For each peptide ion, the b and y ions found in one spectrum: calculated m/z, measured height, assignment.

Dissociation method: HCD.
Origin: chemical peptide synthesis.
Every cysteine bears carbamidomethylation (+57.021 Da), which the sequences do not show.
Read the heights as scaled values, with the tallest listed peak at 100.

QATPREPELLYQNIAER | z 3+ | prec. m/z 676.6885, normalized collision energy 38
- 175.119/54% "y1+"
- 200.103/11% "b2+"
- 301.151/3% "b3+"
- 304.162/12% "y2+"
- 375.199/30% "y3+"
- 447.227/2% "y7++"
- 488.283/17% "y4+"
- 602.326/66% "y5+"
- 730.384/54% "y6+"
- 864.457/29% "y14++"
- 893.448/100% "y7+"
- 909.442/39% "b8+"
- 914.981/11% "y15++"
- 950.500/7% "y16++"
- 1006.532/35% "y8+"
- 1022.527/25% "b9+"
- 1119.616/14% "y9+"
- 1135.611/12% "b10+"
- 1345.711/8% "y11+"

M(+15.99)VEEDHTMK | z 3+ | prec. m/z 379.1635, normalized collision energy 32
- 147.113/100% "y1+"
- 258.634/14% "y4++"
- 278.153/30% "y2+"
- 316.147/12% "y5++"
- 379.201/65% "y3+"
- 516.260/16% "y4+"
- 620.223/11% "b5+"
- 760.329/16% "y6+"

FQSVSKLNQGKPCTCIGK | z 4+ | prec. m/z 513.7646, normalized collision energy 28
- 147.113/2% "y1+"
- 159.113/8% "y3++"
- 204.134/2% "y2+"
- 276.134/20% "b2+"
- 317.218/1% "y3+"
- 363.166/2% "b3+"
- 418.194/6% "y7++"
- 477.249/1% "y4+"
- 482.241/1% "y8++"
- 492.254/1% "b13+++"
- 501.931/3% "y13+++"
- 510.752/2% "y9++"
- 530.941/13% "y14+++"
- 563.964/9% "y15+++"
- 574.781/1% "y10++"
- 578.297/1% "y5+"
- 579.280/1% "b15+++"
- 592.975/100% "y16+++"
- 631.803/4% "y11++"
- 635.661/7% "y17+++"
- 688.345/4% "y12++"
- 738.327/1% "y6+"
- 752.392/1% "y13++"
- 795.908/8% "y14++"
- 835.380/8% "y7+"

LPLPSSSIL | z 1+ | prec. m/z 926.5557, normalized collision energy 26
- 211.144/5% "b2+"
- 245.186/1% "y2+"
- 324.228/4% "b3+"
- 419.250/1% "y4+"
- 421.281/3% "b4+"
- 508.313/4% "b5+"
- 595.345/7% "b6+"
- 603.335/100% "y6+"
- 682.377/16% "b7+"
- 716.419/11% "y7+"
- 795.461/33% "b8+"
- 813.472/12% "y8+"

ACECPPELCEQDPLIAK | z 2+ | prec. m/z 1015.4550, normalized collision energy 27
- 147.113/3% "y1+"
- 218.150/12% "y2+"
- 232.075/18% "b2+"
- 331.234/4% "y3+"
- 361.118/16% "b3+"
- 444.318/1% "y4+"
- 521.148/15% "b4+"
- 541.371/25% "y5+"
- 618.201/3% "b5+"
- 656.398/3% "y6+"
- 706.858/5% "y12++"
- 715.254/1% "b6+"
- 755.385/100% "y13++"
- 784.456/3% "y7+"
- 835.400/12% "y14++"
- 844.296/4% "b7+"
- 899.921/1% "y15++"
- 913.499/3% "y8+"
- 957.380/5% "b8+"
- 1073.530/11% "y9+"
- 1117.411/2% "b9+"
- 1186.614/8% "y10+"
- 1246.454/1% "b10+"
- 1315.656/2% "y11+"
- 1374.512/1% "b11+"
- 1412.709/15% "y12+"
- 1489.539/2% "b12+"
- 1509.762/45% "y13+"
- 1669.792/2% "y14+"
- 1699.676/1% "b14+"
- 1798.835/2% "y15+"
- 1812.760/1% "b15+"

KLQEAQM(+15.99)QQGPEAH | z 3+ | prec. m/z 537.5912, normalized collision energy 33
- 156.077/73% "y1+"
- 227.114/43% "y2+"
- 242.186/9% "b2+"
- 250.147/1% "b4++"
- 255.619/4% "y5++"
- 285.666/4% "b5++"
- 319.648/2% "y6++"
- 349.695/15% "b6++"
- 356.156/6% "y3+"
- 370.245/20% "b3+"
- 383.678/1% "y7++"
- 423.213/28% "b7++"
- 453.209/28% "y4+"
- 457.195/10% "y8++"
- 487.242/6% "b8++"
- 499.287/15% "b4+"
- 510.231/100% "y5+"
- 521.225/1% "y9++"
- 551.271/4% "b9++"
- 570.325/23% "b5+"
- 579.782/2% "b10++"
- 621.264/35% "y11++"
- 638.289/8% "y6+"
- 692.830/1% "b12++"
- 698.383/37% "b6+"
- 766.348/4% "y7+"
- 845.419/10% "b7+"
- 913.383/3% "y8+"
- 973.477/4% "b8+"
- 1158.557/1% "b10+"